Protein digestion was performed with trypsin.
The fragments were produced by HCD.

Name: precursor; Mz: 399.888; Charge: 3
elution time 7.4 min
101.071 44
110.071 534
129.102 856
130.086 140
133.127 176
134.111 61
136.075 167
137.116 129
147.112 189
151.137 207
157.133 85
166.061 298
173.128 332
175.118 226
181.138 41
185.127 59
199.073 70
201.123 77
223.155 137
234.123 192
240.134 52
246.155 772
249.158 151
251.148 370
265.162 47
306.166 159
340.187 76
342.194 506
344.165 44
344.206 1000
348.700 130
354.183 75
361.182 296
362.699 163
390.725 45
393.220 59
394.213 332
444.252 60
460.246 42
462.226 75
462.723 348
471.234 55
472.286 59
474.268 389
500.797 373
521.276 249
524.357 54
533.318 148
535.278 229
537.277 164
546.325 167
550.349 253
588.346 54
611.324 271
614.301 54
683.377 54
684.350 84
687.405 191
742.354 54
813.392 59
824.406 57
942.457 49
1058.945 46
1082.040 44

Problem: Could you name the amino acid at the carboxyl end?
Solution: Arginine (R)

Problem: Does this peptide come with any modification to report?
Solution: No, none.

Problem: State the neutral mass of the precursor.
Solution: 1196.642 Da; that is (m/z − 1.00728) times 3.

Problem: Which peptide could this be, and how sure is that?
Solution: KKQAMHLDAR 99%

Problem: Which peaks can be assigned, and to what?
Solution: 101.071 imm. Q; 110.071 imm. H; 129.102 b2^2; 175.118 y1; 223.155 internal HL-CO; 246.155 y2; 251.148 internal HL; 306.166 y5^2; 354.183 b6-NH3^2; 361.182 y3; 362.699 b6^2; 394.213 p-NH3^3; 462.226 y8-H2O^2; 462.723 y8-NH3^2; 471.234 y8^2; 474.268 y4; 535.278 y9^2; 611.324 y5; 813.392 y7

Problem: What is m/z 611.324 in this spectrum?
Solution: The identity of the m/z 611.324 peak is y5: the last 5 residues (HLDAR), charge 1+.